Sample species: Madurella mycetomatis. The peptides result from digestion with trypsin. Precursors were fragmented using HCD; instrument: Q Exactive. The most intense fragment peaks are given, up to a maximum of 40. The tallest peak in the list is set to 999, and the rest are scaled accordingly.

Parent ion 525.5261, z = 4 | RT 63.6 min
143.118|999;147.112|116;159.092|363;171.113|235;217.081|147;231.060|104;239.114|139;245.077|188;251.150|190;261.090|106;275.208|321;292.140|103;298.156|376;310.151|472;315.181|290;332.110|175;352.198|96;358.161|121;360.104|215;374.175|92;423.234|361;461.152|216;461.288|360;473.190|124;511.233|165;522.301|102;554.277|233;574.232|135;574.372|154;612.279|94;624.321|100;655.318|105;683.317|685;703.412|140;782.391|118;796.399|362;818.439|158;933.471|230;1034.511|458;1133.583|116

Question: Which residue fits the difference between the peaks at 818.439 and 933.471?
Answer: With a residue mass of 115.027, aspartate (D) matches the gap of 115.032.

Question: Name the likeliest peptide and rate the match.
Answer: AVATHLMELVTDDELWKK
Confidence: almost certain, 99%

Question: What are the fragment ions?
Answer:
147.112 → y1
275.208 → y2
461.288 → y3
574.372 → y4
703.412 → y5
818.439 → y6
933.471 → y7
1034.511 → y8
1133.583 → y9
171.113 → b2
143.118 → a2
292.140 → int. ATH-H2O
310.151 → int. ATH
332.110 → int. TDD
352.198 → int. THL
358.161 → int. DEL
360.104 → int. DDE
374.175 → int. LME
423.234 → int. ATHL
461.152 → int. TDDE
473.190 → int. DDEL
511.233 → int. HLME
159.092 → imm W

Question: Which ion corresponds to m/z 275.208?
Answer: Ion y2 is the peak at m/z 275.208: the last 2 residues (KK), charge 1+.